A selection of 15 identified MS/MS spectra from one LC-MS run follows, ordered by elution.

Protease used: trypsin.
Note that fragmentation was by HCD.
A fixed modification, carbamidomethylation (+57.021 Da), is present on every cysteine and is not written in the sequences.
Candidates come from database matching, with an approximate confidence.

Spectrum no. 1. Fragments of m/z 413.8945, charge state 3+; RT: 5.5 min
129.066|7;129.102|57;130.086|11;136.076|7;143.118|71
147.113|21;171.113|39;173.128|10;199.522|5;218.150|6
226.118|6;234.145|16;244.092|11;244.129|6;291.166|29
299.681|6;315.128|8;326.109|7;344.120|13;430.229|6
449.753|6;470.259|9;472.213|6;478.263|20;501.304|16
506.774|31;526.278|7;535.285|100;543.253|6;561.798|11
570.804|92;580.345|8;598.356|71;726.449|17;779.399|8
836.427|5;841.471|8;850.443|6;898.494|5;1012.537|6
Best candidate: VAGGGGDKPPIGSK [99%]
Mods: none
Elemental formula: C53H90N16O18
Calculated monoisotopic mass: 1238.6619 Da
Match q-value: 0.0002
Order not fixed by the main ion series: none
Explained peaks:
129.066|7 int AG;129.102|57 y1-H2O;130.086|11 y1-NH3;136.076|7 n/a;143.118|71 a2
147.113|21 y1;171.113|39 b2;173.128|10 n/a;199.522|5 n/a;218.150|6 n/a
226.118|6 n/a;234.145|16 y2;244.092|11 n/a;244.129|6 int DK;291.166|29 y3
299.681|6 y6²⁺;315.128|8 n/a;326.109|7 n/a;344.120|13 n/a;430.229|6 n/a
449.753|6 y9²⁺;470.259|9 n/a;472.213|6 n/a;478.263|20 y10²⁺;501.304|16 y5
506.774|31 y11²⁺;526.278|7 y12-H2O²⁺;535.285|100 y12²⁺;543.253|6 n/a;561.798|11 y13-H2O²⁺
570.804|92 y13²⁺;580.345|8 y6-H2O;598.356|71 y6;726.449|17 y7;779.399|8 n/a
836.427|5 b10;841.471|8 y8;850.443|6 n/a;898.494|5 y9;1012.537|6 y11

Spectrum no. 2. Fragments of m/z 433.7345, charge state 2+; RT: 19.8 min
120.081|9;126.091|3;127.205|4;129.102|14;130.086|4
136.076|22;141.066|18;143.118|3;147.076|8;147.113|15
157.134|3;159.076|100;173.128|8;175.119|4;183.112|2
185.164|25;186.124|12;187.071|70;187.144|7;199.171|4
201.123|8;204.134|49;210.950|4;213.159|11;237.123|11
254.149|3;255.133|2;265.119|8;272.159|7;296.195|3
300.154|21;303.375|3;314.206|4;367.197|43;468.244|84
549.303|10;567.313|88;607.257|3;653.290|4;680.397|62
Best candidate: DALVTYGK [99%]
Mods: none
Elemental formula: C39H63N9O13
Calculated monoisotopic mass: 865.4545 Da
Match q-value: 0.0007
Order not fixed by the main ion series: D1-A2
Explained peaks:
120.081|9 n/a;126.091|3 n/a;127.205|4 n/a;129.102|14 y1-H2O;130.086|4 y1-NH3
136.076|22 imm. Y;141.066|18 n/a;143.118|3 n/a;147.076|8 n/a;147.113|15 y1
157.134|3 n/a;159.076|100 a2;173.128|8 int VT-CO;175.119|4 n/a;183.112|2 int VT-H2O
185.164|25 int LV-CO;186.124|12 y2-H2O;187.071|70 b2;187.144|7 n/a;199.171|4 n/a
201.123|8 int VT;204.134|49 y2;210.950|4 n/a;213.159|11 int LV;237.123|11 int TY-CO
254.149|3 n/a;255.133|2 n/a;265.119|8 int TY;272.159|7 a3;296.195|3 int LVT-H2O
300.154|21 b3;303.375|3 n/a;314.206|4 int LVT;367.197|43 y3;468.244|84 y4
549.303|10 y5-H2O;567.313|88 y5;607.257|3 n/a;653.290|4 n/a;680.397|62 y6

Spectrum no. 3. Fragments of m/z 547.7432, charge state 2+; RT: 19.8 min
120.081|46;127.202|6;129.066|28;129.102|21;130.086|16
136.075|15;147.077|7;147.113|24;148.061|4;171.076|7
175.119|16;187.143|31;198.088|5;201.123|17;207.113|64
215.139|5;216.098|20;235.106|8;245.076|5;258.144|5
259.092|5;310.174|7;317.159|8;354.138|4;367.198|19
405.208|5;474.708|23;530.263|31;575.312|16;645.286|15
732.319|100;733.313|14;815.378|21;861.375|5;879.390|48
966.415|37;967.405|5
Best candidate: GASFSDYGYK [99%]
Mods: none
Elemental formula: C50H67N11O17
Calculated monoisotopic mass: 1093.4716 Da
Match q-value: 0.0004
Order not fixed by the main ion series: G1-A2
Explained peaks:
120.081|46 imm. F;127.202|6 n/a;129.066|28 b2;129.102|21 y1-H2O;130.086|16 y1-NH3
136.075|15 imm. Y;147.077|7 n/a;147.113|24 y1;148.061|4 n/a;171.076|7 n/a
175.119|16 n/a;187.143|31 n/a;198.088|5 b3-H2O;201.123|17 n/a;207.113|64 int SF-CO
215.139|5 n/a;216.098|20 b3;235.106|8 int SF;245.076|5 n/a;258.144|5 n/a
259.092|5 n/a;310.174|7 y2;317.159|8 n/a;354.138|4 n/a;367.198|19 y3
405.208|5 n/a;474.708|23 y8-H2O²⁺;530.263|31 y4;575.312|16 n/a;645.286|15 y5
732.319|100 y6;733.313|14 n/a;815.378|21 n/a;861.375|5 y7-H2O;879.390|48 y7
966.415|37 y8;967.405|5 n/a

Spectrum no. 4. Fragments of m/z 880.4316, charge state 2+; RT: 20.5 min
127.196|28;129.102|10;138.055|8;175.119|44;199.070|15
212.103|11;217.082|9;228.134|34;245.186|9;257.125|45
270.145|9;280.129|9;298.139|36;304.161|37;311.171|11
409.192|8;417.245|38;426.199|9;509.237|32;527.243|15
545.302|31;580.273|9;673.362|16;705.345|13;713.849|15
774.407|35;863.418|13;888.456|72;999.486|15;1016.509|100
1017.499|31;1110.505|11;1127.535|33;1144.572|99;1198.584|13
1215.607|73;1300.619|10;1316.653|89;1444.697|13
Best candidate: ESVQTAQQNTQQIER [99%]
Mods: none
Elemental formula: C70H118N24O29
Calculated monoisotopic mass: 1758.8497 Da
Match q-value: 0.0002
Order not fixed by the main ion series: E1-S2
Explained peaks:
127.196|28 n/a;129.102|10 n/a;138.055|8 n/a;175.119|44 y1;199.070|15 b2-H2O
212.103|11 n/a;217.082|9 b2;228.134|34 int VQ;245.186|9 n/a;257.125|45 int QQ
270.145|9 n/a;280.129|9 n/a;298.139|36 b3-H2O;304.161|37 y2;311.171|11 n/a
409.192|8 n/a;417.245|38 y3;426.199|9 b4-H2O;509.237|32 n/a;527.243|15 b5-H2O
545.302|31 y4;580.273|9 n/a;673.362|16 y5;705.345|13 n/a;713.849|15 y12-H2O²⁺
774.407|35 y6;863.418|13 n/a;888.456|72 y7;999.486|15 y8-NH3;1016.509|100 y8
1017.499|31 n/a;1110.505|11 n/a;1127.535|33 y9-NH3;1144.572|99 y9;1198.584|13 y10-NH3
1215.607|73 y10;1300.619|10 n/a;1316.653|89 y11;1444.697|13 y12

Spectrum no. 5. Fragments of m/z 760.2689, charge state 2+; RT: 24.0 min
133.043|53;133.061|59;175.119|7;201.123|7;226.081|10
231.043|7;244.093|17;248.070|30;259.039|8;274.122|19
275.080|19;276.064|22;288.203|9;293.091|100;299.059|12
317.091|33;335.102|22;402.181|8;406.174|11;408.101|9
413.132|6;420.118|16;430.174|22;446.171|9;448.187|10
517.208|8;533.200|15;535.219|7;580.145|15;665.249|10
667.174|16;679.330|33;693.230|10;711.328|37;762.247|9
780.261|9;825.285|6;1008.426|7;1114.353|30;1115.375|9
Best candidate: SCSLSCCSGDLCN [99%]
Mods: only the fixed ones
Elemental formula: C54H90N18O25S4
Calculated monoisotopic mass: 1518.5207 Da
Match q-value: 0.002
Order not fixed by the main ion series: S1-C2, S8-D10
Explained peaks:
133.043|53 imm. C(cam);133.061|59 y1;175.119|7 n/a;201.123|7 int SL;226.081|10 n/a
231.043|7 n/a;244.093|17 n/a;248.070|30 b2;259.039|8 n/a;274.122|19 int LC
275.080|19 y2-H2O;276.064|22 y2-NH3;288.203|9 n/a;293.091|100 y2;299.059|12 n/a
317.091|33 b3-H2O;335.102|22 b3;402.181|8 n/a;406.174|11 y3;408.101|9 int SCC
413.132|6 n/a;420.118|16 int CSGD;430.174|22 b4-H2O;446.171|9 int GDLC;448.187|10 b4
517.208|8 b5-H2O;533.200|15 n/a;535.219|7 b5;580.145|15 n/a;665.249|10 y6
667.174|16 n/a;679.330|33 n/a;693.230|10 n/a;711.328|37 n/a;762.247|9 n/a
780.261|9 n/a;825.285|6 y7;1008.426|7 n/a;1114.353|30 b10;1115.375|9 n/a

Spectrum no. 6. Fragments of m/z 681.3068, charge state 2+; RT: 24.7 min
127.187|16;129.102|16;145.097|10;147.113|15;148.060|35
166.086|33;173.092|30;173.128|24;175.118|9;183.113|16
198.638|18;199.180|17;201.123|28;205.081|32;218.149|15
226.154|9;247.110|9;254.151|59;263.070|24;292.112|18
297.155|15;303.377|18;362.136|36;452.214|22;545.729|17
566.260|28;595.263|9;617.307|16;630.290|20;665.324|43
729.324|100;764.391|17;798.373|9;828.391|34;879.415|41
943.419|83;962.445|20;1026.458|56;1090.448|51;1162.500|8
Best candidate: ATVM[+15.9949]DVYNSM[+15.9949]AK [99%]
Mods: oxidation on M4 and oxidation on M10
Elemental formula: C56H92N14O21S2
Calculated monoisotopic mass: 1360.6003 Da
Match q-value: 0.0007
Order not fixed by the main ion series: A1-T2, S9-M10
Explained peaks:
127.187|16 n/a;129.102|16 y1-H2O;145.097|10 a2;147.113|15 y1;148.060|35 n/a
166.086|33 n/a;173.092|30 b2;173.128|24 n/a;175.118|9 n/a;183.113|16 n/a
198.638|18 n/a;199.180|17 n/a;201.123|28 y2-NH3;205.081|32 n/a;218.149|15 y2
226.154|9 n/a;247.110|9 int VM[+15.9949];254.151|59 b3-H2O;263.070|24 int M[+15.9949]D;292.112|18 n/a
297.155|15 n/a;303.377|18 n/a;362.136|36 int VM[+15.9949]D;452.214|22 y4;545.729|17 y9²⁺
566.260|28 y5;595.263|9 y10²⁺;617.307|16 n/a;630.290|20 n/a;665.324|43 y6-CH4SO
729.324|100 y6;764.391|17 y7-CH4SO;798.373|9 n/a;828.391|34 y7;879.415|41 y8-CH4SO
943.419|83 y8;962.445|20 n/a;1026.458|56 y9-CH4SO;1090.448|51 y9;1162.500|8 n/a

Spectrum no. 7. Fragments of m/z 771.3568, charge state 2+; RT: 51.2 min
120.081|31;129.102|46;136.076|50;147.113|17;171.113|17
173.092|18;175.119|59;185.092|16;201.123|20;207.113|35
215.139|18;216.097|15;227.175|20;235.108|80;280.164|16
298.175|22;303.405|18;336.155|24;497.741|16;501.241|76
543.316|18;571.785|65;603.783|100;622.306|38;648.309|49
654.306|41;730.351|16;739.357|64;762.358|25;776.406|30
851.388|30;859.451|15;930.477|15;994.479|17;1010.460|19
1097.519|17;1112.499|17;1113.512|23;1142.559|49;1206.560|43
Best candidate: YATPDAM[+15.9949]KFPNDR [99%]
Mods: oxidation on M7
Elemental formula: C67H100N18O22S
Calculated monoisotopic mass: 1540.6980 Da
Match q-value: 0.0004
Order not fixed by the main ion series: Y1-A2, P4-D5, A6-M7, P10-D12
Explained peaks:
120.081|31 imm. F;129.102|46 n/a;136.076|50 imm. Y;147.113|17 n/a;171.113|17 n/a
173.092|18 int AT;175.119|59 y1;185.092|16 n/a;201.123|20 n/a;207.113|35 a2
215.139|18 n/a;216.097|15 n/a;227.175|20 n/a;235.108|80 b2;280.164|16 n/a
298.175|22 n/a;303.405|18 n/a;336.155|24 b3;497.741|16 y8²⁺;501.241|76 y4
543.316|18 n/a;571.785|65 y10-CH4SO²⁺;603.783|100 y10²⁺;622.306|38 y11-CH4SO²⁺;648.309|49 y5
654.306|41 y11²⁺;730.351|16 n/a;739.357|64 parent-CH4SO²⁺;762.358|25 parent-H2O²⁺;776.406|30 y6
851.388|30 n/a;859.451|15 n/a;930.477|15 y8-CH4SO;994.479|17 y8;1010.460|19 n/a
1097.519|17 n/a;1112.499|17 n/a;1113.512|23 n/a;1142.559|49 y10-CH4SO;1206.560|43 y10

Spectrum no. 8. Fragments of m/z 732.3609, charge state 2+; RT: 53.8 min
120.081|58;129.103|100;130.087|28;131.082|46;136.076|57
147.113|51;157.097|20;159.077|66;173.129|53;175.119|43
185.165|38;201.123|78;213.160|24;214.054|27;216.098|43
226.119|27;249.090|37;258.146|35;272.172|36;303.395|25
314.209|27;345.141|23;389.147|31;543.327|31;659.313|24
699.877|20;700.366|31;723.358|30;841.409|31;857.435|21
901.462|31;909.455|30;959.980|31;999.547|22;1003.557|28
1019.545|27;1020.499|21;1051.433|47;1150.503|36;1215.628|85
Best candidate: TM[+15.9949]SEDELVSAIPR [90%]
Mods: oxidation on M2
Elemental formula: C60H102N16O24S
Calculated monoisotopic mass: 1462.6974 Da
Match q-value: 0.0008
Order not fixed by the main ion series: T1-M2, S3-E4, D5-V8, S9-I11
Explained peaks:
120.081|58 n/a;129.103|100 n/a;130.087|28 n/a;131.082|46 n/a;136.076|57 n/a
147.113|51 n/a;157.097|20 n/a;159.077|66 n/a;173.129|53 n/a;175.119|43 y1
185.165|38 n/a;201.123|78 n/a;213.160|24 n/a;214.054|27 n/a;216.098|43 n/a
226.119|27 n/a;249.090|37 b2;258.146|35 n/a;272.172|36 y2;303.395|25 n/a
314.209|27 n/a;345.141|23 n/a;389.147|31 n/a;543.327|31 y5;659.313|24 n/a
699.877|20 n/a;700.366|31 n/a;723.358|30 parent-H2O²⁺;841.409|31 n/a;857.435|21 n/a
901.462|31 n/a;909.455|30 n/a;959.980|31 n/a;999.547|22 y9;1003.557|28 n/a
1019.545|27 n/a;1020.499|21 n/a;1051.433|47 n/a;1150.503|36 n/a;1215.628|85 y11

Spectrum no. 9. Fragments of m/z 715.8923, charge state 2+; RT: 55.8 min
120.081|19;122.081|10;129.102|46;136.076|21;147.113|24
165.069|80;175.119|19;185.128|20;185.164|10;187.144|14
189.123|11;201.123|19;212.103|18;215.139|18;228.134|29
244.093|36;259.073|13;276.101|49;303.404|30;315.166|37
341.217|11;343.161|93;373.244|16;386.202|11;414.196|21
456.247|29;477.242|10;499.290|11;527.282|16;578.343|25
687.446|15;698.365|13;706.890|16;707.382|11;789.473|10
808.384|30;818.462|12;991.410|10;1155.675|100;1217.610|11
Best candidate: M[+15.9949]QPGNTVVQLSLK [90%]
Mods: oxidation on M1
Elemental formula: C61H107N17O20S
Calculated monoisotopic mass: 1429.7599 Da
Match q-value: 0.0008
Order not fixed by the main ion series: M1-Q2, P3-V7, V8-L12
Explained peaks:
120.081|19 n/a;122.081|10 n/a;129.102|46 y1-H2O;136.076|21 n/a;147.113|24 y1
165.069|80 n/a;175.119|19 n/a;185.128|20 n/a;185.164|10 n/a;187.144|14 n/a
189.123|11 n/a;201.123|19 n/a;212.103|18 b2-CH4SO;215.139|18 n/a;228.134|29 n/a
244.093|36 n/a;259.073|13 b2-NH3;276.101|49 b2;303.404|30 n/a;315.166|37 int NTV
341.217|11 int VQL;343.161|93 n/a;373.244|16 n/a;386.202|11 n/a;414.196|21 n/a
456.247|29 n/a;477.242|10 n/a;499.290|11 n/a;527.282|16 n/a;578.343|25 y11²⁺
687.446|15 y6;698.365|13 n/a;706.890|16 parent-H2O²⁺;707.382|11 parent-NH3²⁺;789.473|10 n/a
808.384|30 n/a;818.462|12 n/a;991.410|10 n/a;1155.675|100 y11;1217.610|11 n/a

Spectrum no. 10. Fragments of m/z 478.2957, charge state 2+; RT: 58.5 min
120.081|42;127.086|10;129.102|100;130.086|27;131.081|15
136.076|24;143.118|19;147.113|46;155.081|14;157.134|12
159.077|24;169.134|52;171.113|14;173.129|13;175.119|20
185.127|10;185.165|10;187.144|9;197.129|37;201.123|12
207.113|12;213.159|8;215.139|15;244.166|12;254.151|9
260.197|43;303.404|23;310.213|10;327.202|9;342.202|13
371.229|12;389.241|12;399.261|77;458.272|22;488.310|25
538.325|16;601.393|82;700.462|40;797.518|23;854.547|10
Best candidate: TGPVIVELK [99%]
Mods: none
Elemental formula: C44H78N10O13
Calculated monoisotopic mass: 954.5750 Da
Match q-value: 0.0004
Order not fixed by the main ion series: T1-G2
Explained peaks:
120.081|42 n/a;127.086|10 int GP-CO;129.102|100 y1-H2O;130.086|27 y1-NH3;131.081|15 a2
136.076|24 n/a;143.118|19 n/a;147.113|46 y1;155.081|14 int GP;157.134|12 n/a
159.077|24 b2;169.134|52 int PV-CO;171.113|14 n/a;173.129|13 n/a;175.119|20 n/a
185.127|10 n/a;185.165|10 int VI-CO;187.144|9 n/a;197.129|37 int PV;201.123|12 n/a
207.113|12 n/a;213.159|8 int VI;215.139|15 n/a;244.166|12 n/a;254.151|9 int GPV
260.197|43 y2;303.404|23 n/a;310.213|10 int PVI;327.202|9 n/a;342.202|13 int IVE
371.229|12 y3-H2O;389.241|12 y3;399.261|77 y7²⁺;458.272|22 n/a;488.310|25 y4
538.325|16 int PVIVE;601.393|82 y5;700.462|40 y6;797.518|23 y7;854.547|10 n/a

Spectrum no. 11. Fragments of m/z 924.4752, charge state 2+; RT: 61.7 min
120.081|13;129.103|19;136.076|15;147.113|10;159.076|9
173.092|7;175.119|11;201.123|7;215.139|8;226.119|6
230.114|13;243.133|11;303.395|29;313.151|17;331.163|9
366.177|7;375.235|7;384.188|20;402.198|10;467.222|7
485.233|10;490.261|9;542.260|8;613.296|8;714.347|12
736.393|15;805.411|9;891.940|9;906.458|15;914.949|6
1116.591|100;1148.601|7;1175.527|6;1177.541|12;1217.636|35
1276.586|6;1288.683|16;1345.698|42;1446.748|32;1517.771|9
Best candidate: SAATATGATPLTSLDDLSR [99%]
Mods: none
Elemental formula: C76H130N22O31
Calculated monoisotopic mass: 1846.9272 Da
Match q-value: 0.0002
Order not fixed by the main ion series: S1-A2, P10-L11, S13-D15, L17-S18
Explained peaks:
120.081|13 n/a;129.103|19 n/a;136.076|15 n/a;147.113|10 n/a;159.076|9 b2
173.092|7 int AT;175.119|11 y1;201.123|7 int SL;215.139|8 int LT;226.119|6 n/a
230.114|13 b3;243.133|11 n/a;303.395|29 n/a;313.151|17 b4-H2O;331.163|9 b4
366.177|7 n/a;375.235|7 y3;384.188|20 b5-H2O;402.198|10 b5;467.222|7 n/a
485.233|10 b6-H2O;490.261|9 y4;542.260|8 b7-H2O;613.296|8 b8-H2O;714.347|12 b9-H2O
736.393|15 n/a;805.411|9 y7;891.940|9 n/a;906.458|15 y8;914.949|6 n/a
1116.591|100 y10;1148.601|7 n/a;1175.527|6 n/a;1177.541|12 n/a;1217.636|35 y11
1276.586|6 n/a;1288.683|16 y12;1345.698|42 y13;1446.748|32 y14;1517.771|9 y15

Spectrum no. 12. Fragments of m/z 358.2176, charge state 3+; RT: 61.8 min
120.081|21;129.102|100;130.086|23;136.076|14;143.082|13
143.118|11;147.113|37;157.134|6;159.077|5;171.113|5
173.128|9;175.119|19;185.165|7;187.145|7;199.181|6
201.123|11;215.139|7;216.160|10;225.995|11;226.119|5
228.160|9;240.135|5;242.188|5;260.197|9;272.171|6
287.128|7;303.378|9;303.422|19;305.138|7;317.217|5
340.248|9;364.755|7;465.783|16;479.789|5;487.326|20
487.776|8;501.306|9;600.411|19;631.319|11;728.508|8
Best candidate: AASDKLGLGIK [99%]
Mods: none
Elemental formula: C47H85N13O15
Calculated monoisotopic mass: 1071.6288 Da
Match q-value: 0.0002
Order not fixed by the main ion series: S3-D4, G7-L8
Explained peaks:
120.081|21 n/a;129.102|100 y1-H2O;130.086|23 y1-NH3;136.076|14 n/a;143.082|13 b2
143.118|11 n/a;147.113|37 y1;157.134|6 n/a;159.077|5 n/a;171.113|5 n/a
173.128|9 n/a;175.119|19 n/a;185.165|7 n/a;187.145|7 n/a;199.181|6 n/a
201.123|11 n/a;215.139|7 n/a;216.160|10 n/a;225.995|11 n/a;226.119|5 n/a
228.160|9 n/a;240.135|5 n/a;242.188|5 y2-H2O;260.197|9 y2;272.171|6 n/a
287.128|7 n/a;303.378|9 n/a;303.422|19 n/a;305.138|7 n/a;317.217|5 y3
340.248|9 n/a;364.755|7 y7²⁺;465.783|16 y9²⁺;479.789|5 n/a;487.326|20 y5
487.776|8 n/a;501.306|9 y10²⁺;600.411|19 y6;631.319|11 n/a;728.508|8 y7

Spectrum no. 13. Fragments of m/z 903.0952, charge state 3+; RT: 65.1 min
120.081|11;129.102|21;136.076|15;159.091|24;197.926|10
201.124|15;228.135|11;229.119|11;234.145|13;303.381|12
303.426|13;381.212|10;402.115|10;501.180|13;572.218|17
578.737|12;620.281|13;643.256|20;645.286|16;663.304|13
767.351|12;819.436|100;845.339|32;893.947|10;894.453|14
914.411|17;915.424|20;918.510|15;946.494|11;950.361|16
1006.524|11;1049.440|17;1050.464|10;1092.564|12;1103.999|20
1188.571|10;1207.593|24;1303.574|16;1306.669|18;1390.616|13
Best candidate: TTVM[+15.9949]DVYNSM[+15.9949]AGVVDSSVPNNLFSK [90%]
Mods: oxidation on M4 and oxidation on M10
Elemental formula: C115H183N29O42S2
Calculated monoisotopic mass: 2706.2517 Da
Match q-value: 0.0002
Order not fixed by the main ion series: T1-V6, Y7-V13, P19-L22, S24-K25
Explained peaks:
120.081|11 imm. F;129.102|21 y1-H2O;136.076|15 imm. Y;159.091|24 n/a;197.926|10 n/a
201.124|15 n/a;228.135|11 int AGV;229.119|11 n/a;234.145|13 y2;303.381|12 n/a
303.426|13 n/a;381.212|10 y3;402.115|10 n/a;501.180|13 n/a;572.218|17 n/a
578.737|12 n/a;620.281|13 n/a;643.256|20 n/a;645.286|16 b6-H2O;663.304|13 b6
767.351|12 n/a;819.436|100 y7;845.339|32 n/a;893.947|10 n/a;894.453|14 n/a
914.411|17 n/a;915.424|20 n/a;918.510|15 y8;946.494|11 n/a;950.361|16 n/a
1006.524|11 n/a;1049.440|17 n/a;1050.464|10 n/a;1092.564|12 y10;1103.999|20 n/a
1188.571|10 n/a;1207.593|24 y11;1303.574|16 n/a;1306.669|18 y12;1390.616|13 n/a

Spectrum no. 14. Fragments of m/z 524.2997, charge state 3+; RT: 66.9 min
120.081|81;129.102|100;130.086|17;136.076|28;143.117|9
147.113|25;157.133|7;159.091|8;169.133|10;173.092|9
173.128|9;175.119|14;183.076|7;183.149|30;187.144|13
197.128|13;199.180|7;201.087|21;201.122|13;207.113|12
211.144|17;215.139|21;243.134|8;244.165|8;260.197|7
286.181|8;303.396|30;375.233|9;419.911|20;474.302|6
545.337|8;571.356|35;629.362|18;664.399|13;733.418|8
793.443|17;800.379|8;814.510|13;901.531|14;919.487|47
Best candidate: EAIPIKPSAEFLQK [90%]
Mods: none
Elemental formula: C73H119N17O21
Calculated monoisotopic mass: 1569.8766 Da
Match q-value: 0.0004
Order not fixed by the main ion series: E1-A2, P4-K6, S8-Q13
Explained peaks:
120.081|81 imm. F;129.102|100 y1-H2O;130.086|17 y1-NH3;136.076|28 n/a;143.117|9 n/a
147.113|25 y1;157.133|7 n/a;159.091|8 n/a;169.133|10 n/a;173.092|9 a2
173.128|9 n/a;175.119|14 n/a;183.076|7 b2-H2O;183.149|30 n/a;187.144|13 n/a
197.128|13 n/a;199.180|7 n/a;201.087|21 b2;201.122|13 n/a;207.113|12 n/a
211.144|17 n/a;215.139|21 n/a;243.134|8 n/a;244.165|8 n/a;260.197|7 n/a
286.181|8 n/a;303.396|30 n/a;375.233|9 b7²⁺;419.911|20 y11³⁺;474.302|6 n/a
545.337|8 n/a;571.356|35 n/a;629.362|18 y11²⁺;664.399|13 n/a;733.418|8 n/a
793.443|17 n/a;800.379|8 n/a;814.510|13 n/a;901.531|14 n/a;919.487|47 y8

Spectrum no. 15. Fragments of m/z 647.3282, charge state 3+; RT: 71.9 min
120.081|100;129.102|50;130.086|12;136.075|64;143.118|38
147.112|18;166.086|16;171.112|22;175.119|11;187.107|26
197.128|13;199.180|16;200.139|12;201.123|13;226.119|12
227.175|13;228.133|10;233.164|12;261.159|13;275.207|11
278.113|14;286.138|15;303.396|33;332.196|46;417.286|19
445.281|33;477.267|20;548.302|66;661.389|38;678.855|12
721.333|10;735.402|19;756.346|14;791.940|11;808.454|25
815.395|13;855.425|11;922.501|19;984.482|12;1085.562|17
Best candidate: AVDVNQEVYNFLATASAK [99%]
Mods: none
Elemental formula: C86H134N22O29
Calculated monoisotopic mass: 1938.9687 Da
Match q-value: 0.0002
Order not fixed by the main ion series: A1-V2, V4-E7, T14-A17
Explained peaks:
120.081|100 imm. F;129.102|50 y1-H2O;130.086|12 y1-NH3;136.075|64 imm. Y;143.118|38 a2
147.112|18 y1;166.086|16 n/a;171.112|22 b2;175.119|11 n/a;187.107|26 n/a
197.128|13 n/a;199.180|16 n/a;200.139|12 y2-H2O;201.123|13 y2-NH3;226.119|12 n/a
227.175|13 n/a;228.133|10 n/a;233.164|12 int FL-CO;261.159|13 int FL;275.207|11 n/a
278.113|14 int YN;286.138|15 b3;303.396|33 n/a;332.196|46 int FLA;417.286|19 n/a
445.281|33 n/a;477.267|20 y5;548.302|66 y6;661.389|38 y7;678.855|12 n/a
721.333|10 n/a;735.402|19 n/a;756.346|14 b7;791.940|11 n/a;808.454|25 y8
815.395|13 n/a;855.425|11 b8;922.501|19 y9;984.482|12 n/a;1085.562|17 y10